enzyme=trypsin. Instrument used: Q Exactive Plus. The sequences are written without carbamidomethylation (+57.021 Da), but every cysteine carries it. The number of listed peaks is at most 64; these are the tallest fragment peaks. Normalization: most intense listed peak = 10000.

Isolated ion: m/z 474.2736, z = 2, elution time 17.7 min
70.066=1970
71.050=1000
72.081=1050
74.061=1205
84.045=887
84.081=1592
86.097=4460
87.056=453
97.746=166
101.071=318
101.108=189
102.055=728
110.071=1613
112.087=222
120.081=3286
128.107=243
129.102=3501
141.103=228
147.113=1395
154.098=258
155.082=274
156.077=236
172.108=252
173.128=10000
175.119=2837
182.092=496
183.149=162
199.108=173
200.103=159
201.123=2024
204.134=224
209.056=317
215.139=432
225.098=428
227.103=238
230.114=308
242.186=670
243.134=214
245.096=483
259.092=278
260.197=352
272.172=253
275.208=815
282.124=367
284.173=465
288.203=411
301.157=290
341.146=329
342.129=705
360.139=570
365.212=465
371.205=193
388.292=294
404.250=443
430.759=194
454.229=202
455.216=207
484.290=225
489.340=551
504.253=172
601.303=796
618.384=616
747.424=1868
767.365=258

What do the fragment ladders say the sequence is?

At charge 2+, a precursor m/z of 474.2736 gives a neutral mass of 946.533 Da.

The y ions, taken from the C-terminus, build up from water plus a proton (19.018):
y1 147.113: +128.095 = K
y2 275.208: +128.095 = K
y3 388.292: +113.084 = L/I
y4 489.340: +101.048 = T
y5 618.384: +129.044 = E
y6 747.424: +129.040 = E
Remainder from the last y ion to MH+: 200.12 = tentatively L/I + S, or T + V, order unknown

The steps fix <gap 200.12>EETLKK, where a mass stands for residues that they leave open. Each L may be isoleucine.

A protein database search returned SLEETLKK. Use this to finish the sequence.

- SL: calculated 200.116, observed 200.12
The peptide's calculated mass is 946.534 Da.

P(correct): 0.99
Fragment ions: 74.061 [imm T], 84.045 [imm E-H2O], 84.081 [imm K-NH3], 86.097 [imm L/I], 101.108 [imm K], 102.055 [imm E], 129.102 [y(1)-H2O], 147.113 [y(1)], 173.128 [a(2)], 201.123 [b(2)], 215.139 [int(TL)], 242.186 [int(LK)], 243.134 [int(LE)], 259.092 [int(EE)], 275.208 [y(2)], 342.129 [int(EET-H2O)], 360.139 [int(EET)], 365.212 [y(6)-H2O++], 388.292 [y(3)], 430.759 [y(7)++], 489.340 [y(4)], 618.384 [y(5)], 747.424 [y(6)]